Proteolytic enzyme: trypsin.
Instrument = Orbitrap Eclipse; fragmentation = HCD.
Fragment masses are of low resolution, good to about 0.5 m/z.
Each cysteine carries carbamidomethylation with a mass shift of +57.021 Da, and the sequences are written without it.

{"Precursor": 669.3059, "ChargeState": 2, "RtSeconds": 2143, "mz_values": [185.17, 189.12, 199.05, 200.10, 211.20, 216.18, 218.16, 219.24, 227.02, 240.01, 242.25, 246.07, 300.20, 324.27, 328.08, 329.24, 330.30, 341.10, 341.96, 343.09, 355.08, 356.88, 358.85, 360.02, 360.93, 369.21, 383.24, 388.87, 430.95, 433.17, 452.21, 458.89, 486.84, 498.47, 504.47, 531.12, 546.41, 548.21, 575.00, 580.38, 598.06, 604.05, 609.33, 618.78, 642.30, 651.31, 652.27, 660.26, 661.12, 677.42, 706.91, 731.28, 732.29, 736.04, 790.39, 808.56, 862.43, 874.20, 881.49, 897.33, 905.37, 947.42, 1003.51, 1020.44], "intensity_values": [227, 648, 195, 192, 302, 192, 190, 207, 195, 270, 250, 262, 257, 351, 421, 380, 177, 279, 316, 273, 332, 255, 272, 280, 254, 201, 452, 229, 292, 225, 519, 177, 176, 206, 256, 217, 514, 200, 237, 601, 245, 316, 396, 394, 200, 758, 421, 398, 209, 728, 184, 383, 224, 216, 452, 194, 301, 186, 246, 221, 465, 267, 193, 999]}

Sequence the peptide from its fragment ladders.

Converting the precursor at m/z 669.3059 (2+) to neutral mass gives 1336.597 Da.

In the y series, reading runs from the C-terminus and begins at water plus a proton (19.018):
y2 246.07: +227.05 = a gap that may be A + R, or K/Q + V, or L/I + N (this step gives no order)
y3 383.24: +137.17 = H
y4 546.41: +163.17 = Y
y5 677.42: +131.01 = M
y6 790.39: +112.97 = L/I
y7 905.37: +114.98 = D
y8 1020.44: +115.07 = D
Remaining mass between the last y ion and MH+: 317.16 = a gap that may be M + W (this step gives no order)

b series, read from the N-terminus, beginning at a proton (1.007):
b2 189.12: +188.11 = a gap that may be G + M, or S + T (this step gives no order)
b4 433.17: +244.05 = a gap that may be D + E, or F + P, or L/I + M, or M(+15.99) + P (this step gives no order)
b5 548.21: +115.04 = D

Given the precursor mass, the b ion at 189.12 and the y ion at 1020.44 break bonds that are 129.05 apart: E

Reading, N- to C-terminus: (188.11 Da)EDDLMYH(227.05 Da) (unresolved stretches are given as masses). I and L are not distinguished.

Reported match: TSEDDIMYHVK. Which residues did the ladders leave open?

188.11: TS, 188.080 by calculation
227.05: VK, 227.163 by calculation
Peptide mass: 1336.597 Da (calculated).

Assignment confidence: high, 99%
Fragment ions: b2 189.12, y2 246.07, b3-H2O 300.20, y3 383.24, b4 433.17, y4 546.41, b5 548.21, y10++ 618.78, precursor-H2O++ 660.26, y5 677.42, y6 790.39, y7 905.37, y8 1020.44